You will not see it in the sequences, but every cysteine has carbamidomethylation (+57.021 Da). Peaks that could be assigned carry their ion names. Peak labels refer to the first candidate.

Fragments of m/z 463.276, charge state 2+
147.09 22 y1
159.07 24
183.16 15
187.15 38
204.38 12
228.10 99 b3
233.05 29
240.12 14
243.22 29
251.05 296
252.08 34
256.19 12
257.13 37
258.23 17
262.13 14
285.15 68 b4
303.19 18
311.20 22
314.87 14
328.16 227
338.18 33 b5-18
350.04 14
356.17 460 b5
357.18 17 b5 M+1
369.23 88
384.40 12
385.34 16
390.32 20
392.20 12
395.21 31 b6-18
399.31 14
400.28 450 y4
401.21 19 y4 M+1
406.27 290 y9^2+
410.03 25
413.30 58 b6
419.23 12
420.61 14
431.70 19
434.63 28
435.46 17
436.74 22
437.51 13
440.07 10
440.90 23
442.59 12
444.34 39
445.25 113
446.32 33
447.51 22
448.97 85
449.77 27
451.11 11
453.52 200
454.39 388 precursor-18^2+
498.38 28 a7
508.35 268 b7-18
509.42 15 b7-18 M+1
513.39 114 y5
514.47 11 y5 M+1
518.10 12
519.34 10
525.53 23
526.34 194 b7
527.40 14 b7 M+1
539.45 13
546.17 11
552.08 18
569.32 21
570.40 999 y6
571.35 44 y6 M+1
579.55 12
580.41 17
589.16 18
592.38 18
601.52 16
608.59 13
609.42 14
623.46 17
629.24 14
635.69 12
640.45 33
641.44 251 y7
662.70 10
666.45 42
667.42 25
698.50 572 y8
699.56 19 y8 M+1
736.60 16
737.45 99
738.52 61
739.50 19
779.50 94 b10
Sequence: GGLGAGLPGVK 99%
PTMs: none
Formula: C41H72N12O12
Intensity explained: 66%
Backbone bonds with an ion: 7 of 10
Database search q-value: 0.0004
Protein's organism: Bacillus subtilis
Cleavage: one end was not made by the enzyme

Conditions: Sample source (organism): Bacillus subtilis subsp. subtilis str. 168. Conditions of this sample: strain: 168 trp+; material: cells (intracellular proteins); extract: Lys-C digest; method: LTQ Orbitrap Elite, CID. The method of fragmentation was CID. Expect fragment mass errors of up to 0.5 m/z.